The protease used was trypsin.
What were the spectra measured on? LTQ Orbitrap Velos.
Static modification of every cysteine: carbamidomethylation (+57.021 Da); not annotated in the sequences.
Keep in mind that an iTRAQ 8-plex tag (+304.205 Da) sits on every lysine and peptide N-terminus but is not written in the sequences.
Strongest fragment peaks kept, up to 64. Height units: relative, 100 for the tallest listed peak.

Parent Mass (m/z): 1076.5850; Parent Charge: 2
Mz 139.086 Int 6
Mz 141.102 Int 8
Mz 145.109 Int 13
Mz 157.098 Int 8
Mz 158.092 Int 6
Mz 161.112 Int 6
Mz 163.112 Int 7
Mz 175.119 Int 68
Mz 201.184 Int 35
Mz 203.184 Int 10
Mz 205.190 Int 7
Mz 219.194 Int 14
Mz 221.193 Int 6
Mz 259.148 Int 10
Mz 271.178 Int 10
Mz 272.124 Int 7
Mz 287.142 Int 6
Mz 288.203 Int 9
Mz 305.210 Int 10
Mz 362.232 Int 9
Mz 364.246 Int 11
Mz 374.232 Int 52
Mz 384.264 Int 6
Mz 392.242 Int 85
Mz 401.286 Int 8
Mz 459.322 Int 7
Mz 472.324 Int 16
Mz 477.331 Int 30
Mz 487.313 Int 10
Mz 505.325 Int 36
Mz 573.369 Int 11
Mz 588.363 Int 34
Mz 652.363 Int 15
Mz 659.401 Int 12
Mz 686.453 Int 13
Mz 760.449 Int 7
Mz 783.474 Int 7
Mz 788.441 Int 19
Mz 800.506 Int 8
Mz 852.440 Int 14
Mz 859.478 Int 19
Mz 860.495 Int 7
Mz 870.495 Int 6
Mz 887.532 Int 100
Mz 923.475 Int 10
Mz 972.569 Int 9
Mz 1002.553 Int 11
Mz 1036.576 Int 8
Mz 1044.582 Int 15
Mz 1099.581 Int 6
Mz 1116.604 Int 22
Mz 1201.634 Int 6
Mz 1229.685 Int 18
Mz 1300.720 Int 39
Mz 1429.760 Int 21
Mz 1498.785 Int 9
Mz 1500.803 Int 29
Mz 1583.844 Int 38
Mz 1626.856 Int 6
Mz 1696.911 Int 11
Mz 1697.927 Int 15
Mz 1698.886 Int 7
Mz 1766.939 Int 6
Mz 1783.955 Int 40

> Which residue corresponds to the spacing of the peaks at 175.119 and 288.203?
Taking the difference yields 113.084, in agreement with leucine or isoleucine (L/I), residue mass 113.084.

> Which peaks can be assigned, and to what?
- y1, 175.119
- y2, 288.203
- y3, 401.286
- y4, 472.324
- y5, 573.369
- y6, 686.453
- y7, 800.506
- y8, 887.532
- y9, 1002.553
- y10, 1116.604
- y11, 1229.685
- y12, 1300.720
- y13, 1429.760
- y14, 1500.803
- b1, 392.242
- b2, 505.325
- b3, 652.363
- b5, 852.440
- b6, 923.475
- b7, 1036.576
- y1-NH3, 158.092
- y2-NH3, 271.178
- y3-NH3, 384.264
- y7-NH3, 783.474
- y8-NH3, 870.495
- y10-NH3, 1099.581
- y15-CH4SO, 1583.844
- y16-CH4SO, 1696.911
- b2-H2O, 487.313
- b3-CH4SO, 588.363
- b4-CH4SO, 659.401
- b5-CH4SO, 788.441
- b6-CH4SO, 859.478
- b7-CH4SO, 972.569
- b9-CH4SO, 1201.634
- a1, 364.246
- a2, 477.331
- p-CH4SO²⁺, 1044.582
- AEA internal, 272.124
- tag ion, 305.210
- y16-CH4SO 13C, 1697.927

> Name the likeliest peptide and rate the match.
SLM[+15.9949]AEALNDSNLTALLR
Probability: 99%
Lower-ranked matches: none

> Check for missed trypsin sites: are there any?
There are none.

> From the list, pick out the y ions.
y1, y2, y3, y4, y5, y6, y7, y8, y9, y10, y11, y12, y13 and y14.